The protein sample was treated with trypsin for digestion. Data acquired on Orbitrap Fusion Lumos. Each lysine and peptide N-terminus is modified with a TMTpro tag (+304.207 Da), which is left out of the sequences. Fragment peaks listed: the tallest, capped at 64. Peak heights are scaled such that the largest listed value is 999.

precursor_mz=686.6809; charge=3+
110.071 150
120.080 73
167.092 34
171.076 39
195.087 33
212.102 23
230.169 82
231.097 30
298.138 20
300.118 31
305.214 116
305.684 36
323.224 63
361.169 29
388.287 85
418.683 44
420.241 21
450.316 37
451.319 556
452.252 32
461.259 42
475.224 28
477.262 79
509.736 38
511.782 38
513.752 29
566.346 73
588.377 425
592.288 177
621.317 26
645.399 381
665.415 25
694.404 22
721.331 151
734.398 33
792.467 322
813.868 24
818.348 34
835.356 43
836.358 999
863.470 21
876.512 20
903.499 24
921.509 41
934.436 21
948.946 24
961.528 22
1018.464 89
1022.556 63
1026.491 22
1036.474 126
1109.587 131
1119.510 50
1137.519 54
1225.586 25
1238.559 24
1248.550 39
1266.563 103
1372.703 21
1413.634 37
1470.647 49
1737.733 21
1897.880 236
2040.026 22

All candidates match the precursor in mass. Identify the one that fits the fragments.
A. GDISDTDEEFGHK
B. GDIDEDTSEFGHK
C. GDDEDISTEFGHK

C. Compare the matched b and y ions: 11 for A, 12 for B and 18 for C.

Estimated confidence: firm
Marked peaks: 836.358 (b5); 451.319 (y1); 588.377 (y2); 645.399 (y3); 792.467 (y4); 592.288 (b3); 721.331 (b4); 110.071 (imm H); 1109.587 (y7); 1036.474 (b7); 305.214 (whole tag); 1266.563 (b9); 1018.464 (b7-18); 477.262 (b2); 120.080 (imm F); 1022.556 (y6); 1137.519 (b8); 1119.510 (b8-18); 1470.647 (b11); 461.259 (y5^2); 921.509 (y5); 1248.550 (b9-18); 511.782 (y6^2); 1413.634 (b10); 818.348 (b5-18); 167.092 (int. GH-28); 195.087 (int. GH); 452.252 (y5-18^2); 231.097 (int. TE); 903.499 (y5-18)